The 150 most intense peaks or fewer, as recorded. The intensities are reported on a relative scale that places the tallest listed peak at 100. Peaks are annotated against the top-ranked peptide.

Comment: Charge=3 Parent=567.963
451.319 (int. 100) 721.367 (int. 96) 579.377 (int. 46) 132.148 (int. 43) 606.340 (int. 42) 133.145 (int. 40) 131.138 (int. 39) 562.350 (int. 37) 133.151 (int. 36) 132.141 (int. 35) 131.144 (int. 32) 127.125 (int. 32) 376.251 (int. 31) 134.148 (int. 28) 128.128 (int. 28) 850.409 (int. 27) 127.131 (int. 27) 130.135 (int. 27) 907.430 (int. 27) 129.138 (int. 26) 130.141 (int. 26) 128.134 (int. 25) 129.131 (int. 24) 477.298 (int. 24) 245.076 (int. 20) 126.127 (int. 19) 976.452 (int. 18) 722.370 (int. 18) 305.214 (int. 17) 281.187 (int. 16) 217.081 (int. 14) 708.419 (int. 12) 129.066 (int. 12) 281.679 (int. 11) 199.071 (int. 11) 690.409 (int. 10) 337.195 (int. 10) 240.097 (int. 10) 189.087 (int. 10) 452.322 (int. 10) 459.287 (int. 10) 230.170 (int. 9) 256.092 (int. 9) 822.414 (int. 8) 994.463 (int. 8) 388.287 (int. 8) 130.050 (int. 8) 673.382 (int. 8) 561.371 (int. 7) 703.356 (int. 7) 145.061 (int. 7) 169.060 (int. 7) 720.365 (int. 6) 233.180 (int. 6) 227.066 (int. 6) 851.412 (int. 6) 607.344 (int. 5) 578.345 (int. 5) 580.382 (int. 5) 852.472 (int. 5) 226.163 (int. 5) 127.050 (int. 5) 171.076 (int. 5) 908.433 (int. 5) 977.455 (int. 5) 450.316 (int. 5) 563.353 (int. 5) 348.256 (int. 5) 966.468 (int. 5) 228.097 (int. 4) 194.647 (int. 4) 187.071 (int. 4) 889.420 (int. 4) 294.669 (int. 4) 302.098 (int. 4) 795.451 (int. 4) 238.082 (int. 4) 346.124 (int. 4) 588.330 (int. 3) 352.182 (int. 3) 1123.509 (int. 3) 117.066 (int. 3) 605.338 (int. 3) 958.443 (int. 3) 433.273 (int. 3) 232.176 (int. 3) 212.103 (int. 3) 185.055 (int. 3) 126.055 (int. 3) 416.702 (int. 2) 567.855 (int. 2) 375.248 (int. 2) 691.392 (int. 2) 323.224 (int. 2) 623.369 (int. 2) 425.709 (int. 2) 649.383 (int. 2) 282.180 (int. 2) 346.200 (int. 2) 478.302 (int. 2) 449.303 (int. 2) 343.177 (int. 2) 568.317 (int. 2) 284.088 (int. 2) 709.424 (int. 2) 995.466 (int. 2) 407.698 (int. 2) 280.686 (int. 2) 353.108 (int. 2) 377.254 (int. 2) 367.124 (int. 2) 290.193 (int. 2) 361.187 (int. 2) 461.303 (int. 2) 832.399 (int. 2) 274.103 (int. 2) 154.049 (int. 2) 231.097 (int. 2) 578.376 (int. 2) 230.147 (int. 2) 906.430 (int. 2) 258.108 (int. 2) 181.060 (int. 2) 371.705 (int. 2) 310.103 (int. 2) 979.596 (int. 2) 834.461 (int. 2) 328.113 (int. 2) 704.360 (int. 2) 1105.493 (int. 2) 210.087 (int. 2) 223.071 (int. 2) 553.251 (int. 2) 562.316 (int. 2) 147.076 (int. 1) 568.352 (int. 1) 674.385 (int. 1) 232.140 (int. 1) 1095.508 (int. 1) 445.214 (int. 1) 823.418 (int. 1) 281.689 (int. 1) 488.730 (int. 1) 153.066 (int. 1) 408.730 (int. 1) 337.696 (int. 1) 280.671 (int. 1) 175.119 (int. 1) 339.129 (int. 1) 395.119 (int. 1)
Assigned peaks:
* 451.319 = y1 +K[TMTpro]
* 226.163 = y1^2
* 579.377 = y2 +Q
* 290.193 = y2^2
* 708.419 = y3 +E
* 795.451 = y4 +S
* 852.472 = y5 +G
* 376.251 = b1 +[TMTpro]-A
* 477.298 = b2 +T
* 606.340 = b3 +E
* 721.367 = b4 +D
* 850.409 = b5 +E
* 907.430 = b6 +G
* 994.463 = b7 +S
* 1123.509 = b8 +E
* 561.371 = y2-H2O
* 562.350 = y2-NH3
* 281.679 = y2-NH3^2
* 690.409 = y3-H2O
* 691.392 = y3-NH3
* 346.200 = y3-NH3^2
* 834.461 = y5-H2O
* 459.287 = b2-H2O
* 588.330 = b3-H2O
* 703.356 = b4-H2O
* 832.399 = b5-H2O
* 889.420 = b6-H2O
* 976.452 = b7-H2O
* 1105.493 = b8-H2O
* 348.256 = a1
* 449.303 = a2
* 578.345 = a3
* 822.414 = a5
* 966.468 = a7
* 1095.508 = a8
* 117.066 = int GS-CO
* 127.050 = int GS-H2O
* 145.061 = int GS
* 169.060 = int EG-H2O
* 187.071 = int EG
* 189.087 = int SE-CO
* 199.071 = int SE-H2O
* 217.081 = int SE
* 227.066 = int ED-H2O
* 231.097 = int TE
* 240.097 = int EQ-H2O
* 245.076 = int ED
* 256.092 = int EGS-H2O
* 258.108 = int EQ
* 274.103 = int EGS
* 284.088 = int DEG-H2O
* 302.098 = int DEG
* 328.113 = int TED-H2O
* 346.124 = int TED
* 305.214 = cleaved tag
* 126.127 = reporter
* 127.125 = reporter
* 127.131 = reporter
* 128.128 = reporter
* 128.134 = reporter
* 129.131 = reporter
* 129.138 = reporter
* 130.135 = reporter
* 130.141 = reporter
* 131.138 = reporter
* 131.144 = reporter
* 132.141 = reporter
* 132.148 = reporter
* 133.145 = reporter
* 133.151 = reporter
* 134.148 = reporter
* 282.180 = y2-NH3^2 13C
* 377.254 = b1 13C
* 452.322 = y1 13C
* 478.302 = b2 13C
* 563.353 = y2-NH3 13C
* 580.382 = y2 13C
* 607.344 = b3 13C
* 704.360 = b4-H2O 13C
* 709.424 = y3 13C
* 722.370 = b4 13C
* 823.418 = a5 13C
* 851.412 = b5 13C
* 908.433 = b6 13C
* 977.455 = b7-H2O 13C
* 995.466 = b7 13C
Sequence: [TMTpro]-ATEDEGSEQK[TMTpro] [near certain, 99%]
PTMs: a TMTpro tag on the N-terminus and a TMTpro tag on K10; Calculated monoisotopic mass: 1700.8714 Da; Bond coverage: 9 of 9; Protein: Antithrombin-III (SERPINC1, P01008); Species: Homo sapiens; Order taken from the database: none

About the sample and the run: The origin of the sample is Homo sapiens. Proteins were proteolysed with trypsin. Fragment spectra were generated by HCD and measured on Orbitrap Exploris 480.